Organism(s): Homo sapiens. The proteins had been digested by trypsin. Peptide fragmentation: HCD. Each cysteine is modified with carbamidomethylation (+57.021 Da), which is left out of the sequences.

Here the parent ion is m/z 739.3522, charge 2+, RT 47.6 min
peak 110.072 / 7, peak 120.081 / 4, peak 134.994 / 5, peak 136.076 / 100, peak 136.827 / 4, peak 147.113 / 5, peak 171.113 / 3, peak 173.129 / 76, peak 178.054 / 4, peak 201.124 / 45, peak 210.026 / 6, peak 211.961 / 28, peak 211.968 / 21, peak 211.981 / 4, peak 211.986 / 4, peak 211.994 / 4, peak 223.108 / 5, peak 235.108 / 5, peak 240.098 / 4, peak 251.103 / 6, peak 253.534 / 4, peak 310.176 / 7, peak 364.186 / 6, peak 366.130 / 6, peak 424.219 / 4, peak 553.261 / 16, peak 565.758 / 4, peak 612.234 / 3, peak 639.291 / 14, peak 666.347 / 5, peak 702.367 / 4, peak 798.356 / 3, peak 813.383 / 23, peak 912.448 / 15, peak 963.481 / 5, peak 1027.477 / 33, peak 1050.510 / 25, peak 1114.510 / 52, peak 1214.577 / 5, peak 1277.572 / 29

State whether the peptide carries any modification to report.
Yes. Modification(s): oxidation on M7.

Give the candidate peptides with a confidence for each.
SLYSDVM(ox)LENYK 99%

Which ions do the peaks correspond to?
136.076 [Imm-Y]; 173.129 [a2]; 1114.510 [y9]; 201.124 [b2]; 1027.477 [y8]; 1277.572 [y10]; 1050.510 [y9-CH4SO]; 813.383 [y6]; 553.261 [y4]; 912.448 [y7]; 639.291 [y10^2+]; 310.176 [y2]; 364.186 [b3]; 251.103 [internal YS]; 366.130 [internal YSD]; 666.347 [y5]; 963.481 [y8-CH4SO]; 147.113 [y1]; 223.108 [internal YS-CO]; 424.219 [y3]